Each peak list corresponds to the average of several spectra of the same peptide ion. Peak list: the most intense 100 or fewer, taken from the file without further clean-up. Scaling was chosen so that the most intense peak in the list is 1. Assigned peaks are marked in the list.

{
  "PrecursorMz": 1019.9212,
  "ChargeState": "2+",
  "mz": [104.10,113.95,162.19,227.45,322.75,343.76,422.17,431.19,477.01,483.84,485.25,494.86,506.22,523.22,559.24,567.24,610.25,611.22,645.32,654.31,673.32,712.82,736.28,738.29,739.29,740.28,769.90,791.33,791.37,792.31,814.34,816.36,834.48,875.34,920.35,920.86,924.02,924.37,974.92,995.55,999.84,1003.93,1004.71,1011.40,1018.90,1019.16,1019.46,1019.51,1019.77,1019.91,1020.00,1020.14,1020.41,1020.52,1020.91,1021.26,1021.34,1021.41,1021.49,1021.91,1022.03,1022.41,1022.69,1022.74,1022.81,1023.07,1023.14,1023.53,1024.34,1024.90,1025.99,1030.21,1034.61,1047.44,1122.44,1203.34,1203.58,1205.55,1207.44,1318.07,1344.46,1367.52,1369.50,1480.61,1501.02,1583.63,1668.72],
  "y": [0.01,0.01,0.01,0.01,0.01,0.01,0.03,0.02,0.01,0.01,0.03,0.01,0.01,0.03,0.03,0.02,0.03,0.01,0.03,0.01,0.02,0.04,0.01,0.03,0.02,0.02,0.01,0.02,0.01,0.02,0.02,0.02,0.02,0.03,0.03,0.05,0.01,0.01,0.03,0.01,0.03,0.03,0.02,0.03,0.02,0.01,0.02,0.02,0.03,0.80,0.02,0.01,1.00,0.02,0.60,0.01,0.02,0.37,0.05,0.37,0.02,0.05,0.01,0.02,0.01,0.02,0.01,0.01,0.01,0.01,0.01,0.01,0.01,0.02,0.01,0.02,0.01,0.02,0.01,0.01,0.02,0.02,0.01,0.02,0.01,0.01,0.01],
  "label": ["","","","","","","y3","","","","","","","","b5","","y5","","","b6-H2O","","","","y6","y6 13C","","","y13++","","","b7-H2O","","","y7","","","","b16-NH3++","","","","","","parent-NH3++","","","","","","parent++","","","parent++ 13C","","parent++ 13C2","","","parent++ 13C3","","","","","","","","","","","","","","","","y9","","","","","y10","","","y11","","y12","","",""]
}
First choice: AEAWTLC[+57.0215]C[+57.0215]TAHQMGSC[+57.0215]R, 99%
Modifications: carbamidomethylation on C7, carbamidomethylation on C8 and carbamidomethylation on C16; Calculated monoisotopic mass: 2037.8278 Da; Explained intensity: 69%

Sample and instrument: The material is from Zea mays. The fragmentation method was CID.